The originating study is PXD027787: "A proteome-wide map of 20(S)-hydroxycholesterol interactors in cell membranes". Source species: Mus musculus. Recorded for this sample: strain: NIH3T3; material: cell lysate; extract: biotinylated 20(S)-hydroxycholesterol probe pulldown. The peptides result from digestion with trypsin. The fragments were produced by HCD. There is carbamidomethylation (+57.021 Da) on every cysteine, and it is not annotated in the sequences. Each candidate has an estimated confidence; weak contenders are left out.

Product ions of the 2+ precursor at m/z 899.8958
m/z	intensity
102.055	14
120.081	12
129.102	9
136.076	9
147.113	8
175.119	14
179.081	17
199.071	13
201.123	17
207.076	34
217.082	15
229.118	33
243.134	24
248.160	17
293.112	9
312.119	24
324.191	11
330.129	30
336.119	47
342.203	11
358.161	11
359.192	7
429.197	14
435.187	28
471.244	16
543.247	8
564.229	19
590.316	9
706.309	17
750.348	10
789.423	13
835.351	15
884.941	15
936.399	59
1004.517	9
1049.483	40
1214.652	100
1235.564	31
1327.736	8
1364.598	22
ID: [+43.0058]-YEVEWITEYACHR
Estimated confidence: 0.90
Mods: carbamylation on the N-terminus
Elemental formula: C80H111N21O25S
Cleavages seen: 10 of 12
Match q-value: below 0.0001
Source protein: Cation-independent mannose-6-phosphate receptor (Igf2r, Q07113)
Location: 303-315
Observed mass: 1797.777 Da
Order not fixed by the main ion series: A10-H12
Marked peaks: y1 (175.119), y4 (543.247), y5 (706.309), y6 (835.351), y7 (936.399), y8 (1049.483), y9 (1235.564), y10 (1364.598), b1 (207.076), b2 (336.119), b3 (435.187), b4 (564.229), a1 (179.081), int(EV-CO) (201.123), int(EV) (229.118), int(EY) (293.112), int(EVE) (358.161), imm E (102.055), imm Y (136.076)